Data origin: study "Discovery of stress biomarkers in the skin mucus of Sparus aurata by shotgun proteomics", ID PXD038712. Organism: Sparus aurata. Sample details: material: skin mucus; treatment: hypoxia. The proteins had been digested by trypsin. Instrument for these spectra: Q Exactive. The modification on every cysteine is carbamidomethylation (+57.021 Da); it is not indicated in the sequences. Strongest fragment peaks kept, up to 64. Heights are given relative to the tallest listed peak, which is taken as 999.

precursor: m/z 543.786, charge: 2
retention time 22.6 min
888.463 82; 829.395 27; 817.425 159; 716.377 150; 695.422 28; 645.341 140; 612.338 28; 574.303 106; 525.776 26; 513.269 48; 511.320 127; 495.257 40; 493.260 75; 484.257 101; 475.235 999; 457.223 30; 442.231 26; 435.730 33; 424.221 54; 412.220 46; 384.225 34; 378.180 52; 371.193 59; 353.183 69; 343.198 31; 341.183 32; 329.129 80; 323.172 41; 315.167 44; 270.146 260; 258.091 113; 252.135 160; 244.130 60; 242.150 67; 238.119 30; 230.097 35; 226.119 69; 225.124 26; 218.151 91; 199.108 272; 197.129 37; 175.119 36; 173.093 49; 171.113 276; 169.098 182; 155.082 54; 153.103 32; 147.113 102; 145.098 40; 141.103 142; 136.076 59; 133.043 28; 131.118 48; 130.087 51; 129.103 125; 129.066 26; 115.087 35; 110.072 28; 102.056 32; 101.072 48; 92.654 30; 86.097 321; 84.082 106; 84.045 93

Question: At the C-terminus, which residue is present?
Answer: Lysine (K)

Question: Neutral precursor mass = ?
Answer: The calculation (m/z − 1.00728) × 2 returns 1085.557 Da.

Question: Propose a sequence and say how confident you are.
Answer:
1) TPATAAVPCAK (0.99)

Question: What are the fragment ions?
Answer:
Imm-K-NH3	84.082
y1-H2O	129.103
y1-NH3	130.087
Imm-C(cam)	133.043
internal-PA-CO	141.103
internal-AT-CO	145.098
y1	147.113
internal-AT-H2O	155.082
internal-PA	169.098
a2	171.113
internal-AT	173.093
internal-VP	197.129
b2	199.108
y2	218.151
internal-ATA-H2O	226.119
internal-PC-CO	230.097
a3	242.150
internal-ATA	244.130
b3-H2O	252.135
internal-PC	258.091
b3	270.146
internal-ATAA	315.167
y6 2+	323.172
internal-PCA	329.129
internal-PATA	341.183
a4	343.198
b4-H2O	353.183
b4	371.193
y3	378.180
internal-PATAA	412.220
b5-H2O	424.221
y9-H2O 2+	435.730
b5	442.231
y4-H2O	457.223
y4	475.235
y10-H2O 2+	484.257
y10 2+	493.260
b6-H2O	495.257
b6	513.269
y5	574.303
b7	612.338
y6	645.341
y7	716.377
y8	817.425
y9	888.463

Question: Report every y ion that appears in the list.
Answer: y1, y2, y3, y4, y5, y6, y7, y8, y9 and y10.